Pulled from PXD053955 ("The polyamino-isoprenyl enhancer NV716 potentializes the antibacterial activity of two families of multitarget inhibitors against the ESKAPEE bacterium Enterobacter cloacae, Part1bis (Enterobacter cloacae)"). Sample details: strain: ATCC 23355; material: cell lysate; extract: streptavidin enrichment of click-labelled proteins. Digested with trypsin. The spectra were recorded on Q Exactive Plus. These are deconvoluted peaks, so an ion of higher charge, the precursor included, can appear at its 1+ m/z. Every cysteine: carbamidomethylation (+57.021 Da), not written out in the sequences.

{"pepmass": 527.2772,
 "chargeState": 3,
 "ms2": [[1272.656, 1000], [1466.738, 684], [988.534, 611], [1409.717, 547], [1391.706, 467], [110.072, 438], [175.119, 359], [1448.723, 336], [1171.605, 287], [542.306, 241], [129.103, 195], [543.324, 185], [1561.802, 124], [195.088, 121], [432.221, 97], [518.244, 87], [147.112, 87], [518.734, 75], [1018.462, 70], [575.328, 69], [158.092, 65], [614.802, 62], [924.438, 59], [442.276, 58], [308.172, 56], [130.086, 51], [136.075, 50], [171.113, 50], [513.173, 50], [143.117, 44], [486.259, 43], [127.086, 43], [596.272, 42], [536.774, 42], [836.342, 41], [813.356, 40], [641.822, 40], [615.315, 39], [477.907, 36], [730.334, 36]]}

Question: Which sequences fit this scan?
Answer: IGHTVEREDTPAVR
ID confidence: very strong, 99%

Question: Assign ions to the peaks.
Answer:
175.119	y1
442.276	y4
543.324	y5
536.774	y9++
1171.605	y10
1272.656	y11
1409.717	y12
1466.738	y13
171.113	b2
308.172	b3
158.092	y1-NH3
1391.706	y12-H2O
1448.723	y13-H2O
143.117	a2
195.088	GH internal
110.072	immonium H

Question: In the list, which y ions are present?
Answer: y1, y4, y5, y9, y10, y11, y12 and y13.